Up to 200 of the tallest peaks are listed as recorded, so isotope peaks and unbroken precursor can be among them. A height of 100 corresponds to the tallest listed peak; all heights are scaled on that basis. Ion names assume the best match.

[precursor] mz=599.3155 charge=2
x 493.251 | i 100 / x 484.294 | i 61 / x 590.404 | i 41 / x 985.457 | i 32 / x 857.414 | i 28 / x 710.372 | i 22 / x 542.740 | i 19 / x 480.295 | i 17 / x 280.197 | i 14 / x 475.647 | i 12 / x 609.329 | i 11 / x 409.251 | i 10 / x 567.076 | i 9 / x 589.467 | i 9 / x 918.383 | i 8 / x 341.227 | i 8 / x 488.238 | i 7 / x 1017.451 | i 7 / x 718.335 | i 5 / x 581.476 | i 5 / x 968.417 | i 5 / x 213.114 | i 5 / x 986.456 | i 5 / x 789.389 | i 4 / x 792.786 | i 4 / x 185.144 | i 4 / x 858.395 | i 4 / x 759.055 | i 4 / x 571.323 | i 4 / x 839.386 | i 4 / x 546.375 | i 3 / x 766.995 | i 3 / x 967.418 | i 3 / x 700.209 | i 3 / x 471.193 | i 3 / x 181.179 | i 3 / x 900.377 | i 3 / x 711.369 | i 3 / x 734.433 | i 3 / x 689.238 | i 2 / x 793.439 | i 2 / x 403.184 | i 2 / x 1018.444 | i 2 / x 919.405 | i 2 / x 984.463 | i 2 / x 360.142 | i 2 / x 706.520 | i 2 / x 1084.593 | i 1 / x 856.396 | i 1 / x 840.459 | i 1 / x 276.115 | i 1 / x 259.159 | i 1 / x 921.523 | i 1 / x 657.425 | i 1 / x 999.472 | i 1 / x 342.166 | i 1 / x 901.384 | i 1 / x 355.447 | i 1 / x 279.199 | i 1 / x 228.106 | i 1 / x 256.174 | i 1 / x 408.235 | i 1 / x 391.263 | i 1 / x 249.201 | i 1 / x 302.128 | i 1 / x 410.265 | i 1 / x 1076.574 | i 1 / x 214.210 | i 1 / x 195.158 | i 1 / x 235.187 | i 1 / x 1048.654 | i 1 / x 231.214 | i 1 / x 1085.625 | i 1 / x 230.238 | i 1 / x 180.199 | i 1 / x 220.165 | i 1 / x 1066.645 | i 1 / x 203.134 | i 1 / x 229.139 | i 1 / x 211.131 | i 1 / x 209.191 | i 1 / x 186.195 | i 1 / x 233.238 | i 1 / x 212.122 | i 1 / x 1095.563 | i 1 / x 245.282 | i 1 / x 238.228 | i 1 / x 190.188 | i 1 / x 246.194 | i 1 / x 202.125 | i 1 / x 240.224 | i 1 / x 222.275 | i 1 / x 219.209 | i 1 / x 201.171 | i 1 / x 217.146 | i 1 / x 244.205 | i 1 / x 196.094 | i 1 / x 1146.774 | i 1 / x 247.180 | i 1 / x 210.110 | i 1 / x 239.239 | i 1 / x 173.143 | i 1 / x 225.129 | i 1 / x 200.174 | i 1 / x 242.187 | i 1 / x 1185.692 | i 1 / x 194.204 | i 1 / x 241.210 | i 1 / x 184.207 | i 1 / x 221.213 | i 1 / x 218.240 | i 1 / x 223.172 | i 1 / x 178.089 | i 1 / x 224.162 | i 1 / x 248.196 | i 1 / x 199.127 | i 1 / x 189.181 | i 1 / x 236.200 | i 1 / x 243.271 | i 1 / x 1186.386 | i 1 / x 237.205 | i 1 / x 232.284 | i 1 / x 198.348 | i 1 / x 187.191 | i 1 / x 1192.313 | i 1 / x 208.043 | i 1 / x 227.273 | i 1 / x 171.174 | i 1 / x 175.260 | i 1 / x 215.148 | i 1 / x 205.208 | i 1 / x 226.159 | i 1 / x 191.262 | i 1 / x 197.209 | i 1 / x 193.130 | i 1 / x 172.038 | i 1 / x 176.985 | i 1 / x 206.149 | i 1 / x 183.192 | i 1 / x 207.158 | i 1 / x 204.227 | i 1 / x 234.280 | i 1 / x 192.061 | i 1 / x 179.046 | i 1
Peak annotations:
280.197  y2 +VR[+6.0201]
409.251  y3 +E
480.295  y4 +A
609.329  y5 +E
710.372  y6 +T
857.414  y7 +M[+15.9949]
985.457  y8 +Q
493.251  y8++
341.227  b3 +IVQ
488.238  b4 +M[+15.9949]
718.335  b6 +TE
789.389  b7 +A
839.386  y7-H2O
968.417  y8-NH3
900.377  b8-H2O
999.472  b9-H2O
711.369  y6 isotope
901.384  b8-H2O isotope
986.456  y8 isotope
Plausible peptides:
- IVQM[+15.9949]TEAEVR[+6.0201], 99%
Calculated mass: 1196.6167 Da | Precursor error: -0.2 ppm | Intensity explained: 52% | Bond coverage: 7 of 9 | Source protein: Serine/threonine-protein phosphatase PP1-beta catalytic subunit (PPP1CB, P62140) | Measured neutral mass: 1196.616 Da | Residues whose order the peaks leave open: I1-V2, V9-R10

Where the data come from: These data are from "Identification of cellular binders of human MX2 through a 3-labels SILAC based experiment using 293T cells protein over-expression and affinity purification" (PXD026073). The analysed material came from Homo sapiens. The study searches for cellular proteins that bind the interferon-induced antiviral protein MX2 in human 293T cells. Tagged MX2, MX1, the MX2 R11-13A mutant, GFP or GFP fused to the MX2 amino-terminal domain, or empty vector were over-expressed in cells labelled by 3-plex SILAC, affinity purified, pooled and compared by binding protein ratios. Experimental condition: strain: 293T; material: cell lysate; extract: streptavidin affinity purification. Digestion: trypsin. Acquired on LTQ Orbitrap Velos. Processing: isotope clusters collapsed and converted to charge 1; other peaks left as measured.